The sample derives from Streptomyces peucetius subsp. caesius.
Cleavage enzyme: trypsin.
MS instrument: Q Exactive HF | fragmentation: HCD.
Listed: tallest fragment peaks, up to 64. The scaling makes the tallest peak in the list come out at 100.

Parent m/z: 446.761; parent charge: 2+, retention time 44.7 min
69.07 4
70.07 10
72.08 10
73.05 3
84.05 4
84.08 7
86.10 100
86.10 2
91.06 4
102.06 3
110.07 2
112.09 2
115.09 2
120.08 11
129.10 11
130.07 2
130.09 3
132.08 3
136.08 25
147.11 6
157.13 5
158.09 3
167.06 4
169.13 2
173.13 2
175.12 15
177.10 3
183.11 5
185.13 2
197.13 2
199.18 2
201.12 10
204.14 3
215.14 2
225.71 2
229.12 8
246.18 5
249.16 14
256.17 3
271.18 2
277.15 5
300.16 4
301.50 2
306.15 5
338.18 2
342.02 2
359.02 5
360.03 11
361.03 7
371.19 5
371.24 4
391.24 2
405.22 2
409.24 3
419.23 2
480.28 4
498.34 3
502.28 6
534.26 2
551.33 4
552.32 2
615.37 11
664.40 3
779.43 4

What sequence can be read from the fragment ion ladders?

The precursor sits at m/z 446.761 with charge 2+, so the neutral mass is 891.507 Da.

Reading the y ions from the C-terminus, with water plus a proton (19.018) as the start:
y1 147.11: +128.09 = K
y2 246.18: +99.07 = V
y3 409.24: +163.06 = Y
y4 480.28: +71.04 = A
y6 664.40: +184.12 = a mass that would fit A + L/I
y7 779.43: +115.03 = D
Difference between MH+ and the last y ion: 113.08 = L/I

Result: LD[184.12]AYVK, incomplete where a mass is shown. L = Leu or Ile.

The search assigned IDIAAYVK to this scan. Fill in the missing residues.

Gap 184.12 -> IA (184.121)
Total: 891.507 Da calculated, 891.507 Da from the precursor.

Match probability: 0.99
Explained peaks: y1 at 147.11, y2 at 246.18, y3 at 409.24, y4 at 480.28, y6 at 664.40, y7 at 779.43, b2 at 229.12, y1-H2O at 129.10, y1-NH3 at 130.09, y3-H2O at 391.24, a2 at 201.12, internal IA-CO at 157.13, internal IA at 185.13, internal IAA at 256.17, internal DIA at 300.16, internal AAY at 306.15, internal DIAA at 371.19, internal IAAY at 419.23, immonium V at 72.08, immonium K-NH3 at 84.08, immonium L/I at 86.10, immonium Y at 136.08